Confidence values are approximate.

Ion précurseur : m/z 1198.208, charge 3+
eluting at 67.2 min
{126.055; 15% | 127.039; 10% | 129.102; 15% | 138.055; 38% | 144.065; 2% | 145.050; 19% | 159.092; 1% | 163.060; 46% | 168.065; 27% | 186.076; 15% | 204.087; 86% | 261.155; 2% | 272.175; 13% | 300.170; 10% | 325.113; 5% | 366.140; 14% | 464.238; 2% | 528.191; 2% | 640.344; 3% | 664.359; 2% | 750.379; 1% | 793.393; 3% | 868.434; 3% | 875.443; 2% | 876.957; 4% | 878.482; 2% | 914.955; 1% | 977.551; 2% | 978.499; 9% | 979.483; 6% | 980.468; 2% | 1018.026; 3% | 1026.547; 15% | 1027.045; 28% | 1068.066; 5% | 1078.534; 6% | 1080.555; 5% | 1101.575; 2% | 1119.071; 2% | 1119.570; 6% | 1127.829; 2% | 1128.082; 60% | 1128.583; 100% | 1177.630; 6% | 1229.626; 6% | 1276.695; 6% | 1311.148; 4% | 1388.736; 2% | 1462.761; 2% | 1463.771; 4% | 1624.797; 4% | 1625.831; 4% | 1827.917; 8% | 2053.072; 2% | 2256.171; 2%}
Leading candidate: WIKPDNNPLVVADESIN[Glycan:HexNAc2Hex7]K [probable, 90%]
Intensity explained: 72% | Bonds covered: 8 of 17
Identified fragments: 1128.583 Y1^2+ iso1 | 204.087 ox HexNAc | 1128.082 Y1^2+ | 138.055 ox HexNAc fragment | 1027.045 Y0^2+ iso1 | 168.065 ox HexNAc-2H2O | 1026.547 Y0^2+ | 129.102 y1-18 | 186.076 ox HexNAc-H2O | 366.140 ox HexHexNAc | 272.175 a2 | 300.170 b2 | 1229.626 Y2^2+ | 1177.630 b10 | 1276.695 b11 | 1624.797 y15 | 876.957 y16^2+ | 640.344 b5 | 868.434 b7 | 1462.761 b13 | 144.065 ox HexNAc fragment | 261.155 y2 | 528.191 ox Hex2HexNAc | 875.443 y8 | 159.092 immonium W

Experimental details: The sample material stems from Solanum lycopersicum. Proteins were digested with trypsin. Instrument = Q Exactive.